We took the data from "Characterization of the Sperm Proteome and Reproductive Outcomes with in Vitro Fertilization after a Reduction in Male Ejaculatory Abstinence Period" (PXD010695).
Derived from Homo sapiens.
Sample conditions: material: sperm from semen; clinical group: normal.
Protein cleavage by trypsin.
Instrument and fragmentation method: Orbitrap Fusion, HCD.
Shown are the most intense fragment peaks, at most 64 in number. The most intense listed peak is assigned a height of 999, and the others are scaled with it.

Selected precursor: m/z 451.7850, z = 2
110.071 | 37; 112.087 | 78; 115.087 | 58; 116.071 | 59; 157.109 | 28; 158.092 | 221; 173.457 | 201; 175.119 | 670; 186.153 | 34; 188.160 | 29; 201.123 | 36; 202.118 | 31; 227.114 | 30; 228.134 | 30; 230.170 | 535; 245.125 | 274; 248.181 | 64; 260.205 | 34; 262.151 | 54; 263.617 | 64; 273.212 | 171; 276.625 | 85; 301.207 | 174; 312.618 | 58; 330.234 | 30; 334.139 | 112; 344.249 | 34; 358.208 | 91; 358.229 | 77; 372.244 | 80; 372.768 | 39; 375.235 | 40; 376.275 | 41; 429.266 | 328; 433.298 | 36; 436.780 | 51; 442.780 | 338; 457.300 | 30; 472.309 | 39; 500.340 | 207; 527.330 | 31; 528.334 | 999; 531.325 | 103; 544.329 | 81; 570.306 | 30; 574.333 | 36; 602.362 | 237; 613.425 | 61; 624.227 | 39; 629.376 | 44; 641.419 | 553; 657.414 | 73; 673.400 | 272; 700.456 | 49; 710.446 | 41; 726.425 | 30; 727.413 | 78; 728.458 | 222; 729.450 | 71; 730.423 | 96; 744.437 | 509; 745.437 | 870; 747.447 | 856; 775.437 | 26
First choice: (tmt)-AAGVLSR [99%]
Monoisotopic mass: 901.5548 Da; Error: +0.7 ppm; Bond coverage: 6 of 6; Taxon: Homo sapiens; Precursor neutral mass: 901.555 Da; Stretches of unproven order: none
Labelled peaks: b4 528.334, y1 175.119, b5 641.419, intact tag 230.170, precursor-H2O(2+) 442.780, b3 429.266, y2-NH3 245.125, y6 602.362, y1-NH3 158.092, a4 500.340, b1 301.207, a1 273.212, y5 531.325, y3-NH3 358.208, b2 372.244, immonium R-NH3 112.087, a5 613.425, y2 262.151, b6-H2O 710.446, y3 375.235, internal LS 201.123, a2 344.249, internal AGV 228.134, y1-H2O 157.109